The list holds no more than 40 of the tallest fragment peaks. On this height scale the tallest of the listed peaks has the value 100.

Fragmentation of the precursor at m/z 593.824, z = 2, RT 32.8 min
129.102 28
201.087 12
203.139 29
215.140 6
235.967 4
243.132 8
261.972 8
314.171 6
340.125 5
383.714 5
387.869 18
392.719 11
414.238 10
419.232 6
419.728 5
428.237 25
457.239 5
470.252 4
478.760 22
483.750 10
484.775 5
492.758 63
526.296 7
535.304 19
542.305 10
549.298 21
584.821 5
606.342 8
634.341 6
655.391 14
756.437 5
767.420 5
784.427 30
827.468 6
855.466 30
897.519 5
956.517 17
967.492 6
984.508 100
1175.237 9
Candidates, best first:
1. KRQELEAELA | 0.99
Mods: none | Bond coverage: 6 of 9 | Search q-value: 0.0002 | Protein match: Plectin (PLEC, Q15149) | Protein positions: 1886-1895 | Observed mass: 1185.633 Da | Order not fixed by the main ion series: K1-E4
Explained peaks: 201.087 is int EA; 203.139 is y2; 215.140 is int EL-CO; 243.132 is int EL; 314.171 is y3-H2O; 383.714 is b6-H2O++; 392.719 is b6++; 419.232 is b7-H2O++; 419.728 is b7-NH3++; 428.237 is b7++; 483.750 is b8-H2O++; 492.758 is b8++; 542.305 is b4; 549.298 is b9++; 584.821 is p-H2O++; 655.391 is b5; 756.437 is a6; 784.427 is b6; 827.468 is a7; 855.466 is b7; 956.517 is a8; 967.492 is b8-NH3; 984.508 is b8

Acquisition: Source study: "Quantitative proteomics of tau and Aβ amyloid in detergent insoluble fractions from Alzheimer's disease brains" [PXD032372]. Source species: Homo sapiens. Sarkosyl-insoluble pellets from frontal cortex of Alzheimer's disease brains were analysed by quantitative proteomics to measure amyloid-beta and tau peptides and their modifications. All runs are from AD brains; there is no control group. Sample details: material: frontal cortex; clinical group: Alzheimer's disease. The peptides come from proteins digested with Lys-N. Instrument: Orbitrap Eclipse, HCD.